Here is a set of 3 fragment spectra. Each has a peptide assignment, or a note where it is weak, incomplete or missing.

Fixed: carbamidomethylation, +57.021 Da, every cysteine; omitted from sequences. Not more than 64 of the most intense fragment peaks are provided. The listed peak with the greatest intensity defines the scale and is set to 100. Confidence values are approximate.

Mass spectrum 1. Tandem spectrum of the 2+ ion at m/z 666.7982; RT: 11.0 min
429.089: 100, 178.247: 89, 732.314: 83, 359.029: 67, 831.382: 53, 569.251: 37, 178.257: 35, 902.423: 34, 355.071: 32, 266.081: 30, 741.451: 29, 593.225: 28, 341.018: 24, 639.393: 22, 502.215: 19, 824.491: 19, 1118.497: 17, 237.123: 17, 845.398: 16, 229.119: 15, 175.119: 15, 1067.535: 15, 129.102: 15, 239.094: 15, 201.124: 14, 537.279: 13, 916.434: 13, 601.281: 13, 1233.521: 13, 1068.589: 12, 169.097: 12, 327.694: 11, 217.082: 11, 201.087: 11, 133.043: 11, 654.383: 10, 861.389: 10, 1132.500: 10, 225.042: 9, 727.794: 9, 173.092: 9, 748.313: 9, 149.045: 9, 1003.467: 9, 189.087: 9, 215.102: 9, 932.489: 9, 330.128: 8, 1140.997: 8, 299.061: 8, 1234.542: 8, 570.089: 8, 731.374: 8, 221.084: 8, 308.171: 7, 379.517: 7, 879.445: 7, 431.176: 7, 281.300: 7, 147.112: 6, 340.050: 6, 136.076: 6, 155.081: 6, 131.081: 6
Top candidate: no reliable match
Precursor neutral mass: 1331.582 Da

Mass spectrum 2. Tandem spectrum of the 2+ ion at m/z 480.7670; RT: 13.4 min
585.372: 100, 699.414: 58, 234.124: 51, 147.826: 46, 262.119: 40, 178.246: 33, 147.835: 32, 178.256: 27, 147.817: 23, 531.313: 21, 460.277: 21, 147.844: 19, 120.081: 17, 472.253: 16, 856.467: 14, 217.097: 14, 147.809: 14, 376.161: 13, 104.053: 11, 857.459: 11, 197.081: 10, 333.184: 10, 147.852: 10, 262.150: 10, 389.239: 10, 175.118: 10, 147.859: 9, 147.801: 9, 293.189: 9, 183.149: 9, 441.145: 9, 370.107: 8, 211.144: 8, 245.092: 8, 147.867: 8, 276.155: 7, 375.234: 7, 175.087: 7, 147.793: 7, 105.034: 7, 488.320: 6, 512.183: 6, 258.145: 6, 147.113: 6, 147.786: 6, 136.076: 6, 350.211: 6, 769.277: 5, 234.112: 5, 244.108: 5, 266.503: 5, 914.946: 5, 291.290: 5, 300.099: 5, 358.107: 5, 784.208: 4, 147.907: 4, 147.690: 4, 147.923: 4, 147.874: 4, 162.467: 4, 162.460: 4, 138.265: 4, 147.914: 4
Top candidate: NFNPIISR (0.99)
Calculated mass: 959.5189 Da
Precursor neutral mass: 959.519 Da
Termini: one end was not made by the enzyme
Interpreted peaks: 175.12 = y1; 262.15 = y2; 375.23 = y3; 488.32 = y4; 585.37 = y5; 293.19 = y5++; 699.41 = y6; 350.21 = y6++; 262.12 = b2; 376.16 = b3; 244.11 = b2-H2O; 245.09 = b2-NH3; 234.12 = a2; 472.25 = prec-NH3++; 183.15 = PI-CO internal; 211.14 = PI internal; 120.08 = imm. F

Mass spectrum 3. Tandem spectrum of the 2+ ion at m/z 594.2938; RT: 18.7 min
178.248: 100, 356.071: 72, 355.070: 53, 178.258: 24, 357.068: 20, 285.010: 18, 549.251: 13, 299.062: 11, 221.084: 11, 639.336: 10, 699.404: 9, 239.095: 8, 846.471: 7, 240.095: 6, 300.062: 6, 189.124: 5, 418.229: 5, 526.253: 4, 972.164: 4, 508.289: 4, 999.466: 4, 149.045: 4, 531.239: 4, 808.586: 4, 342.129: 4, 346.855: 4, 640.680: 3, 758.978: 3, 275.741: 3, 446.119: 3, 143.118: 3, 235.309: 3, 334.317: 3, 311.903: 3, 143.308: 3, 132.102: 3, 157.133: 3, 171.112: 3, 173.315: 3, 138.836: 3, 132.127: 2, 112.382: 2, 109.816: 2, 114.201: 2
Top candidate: LADDVDLEQVA (0.35)
Precursor neutral mass: 1186.573 Da
Interpreted peaks: 189.12 = y2; 999.47 = b9; 171.11 = y2-H2O; 157.13 = a2

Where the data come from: The biological material was derived from Homo sapiens. Digestion of the proteins employed trypsin. Data were collected with HCD fragmentation on Orbitrap Fusion Lumos.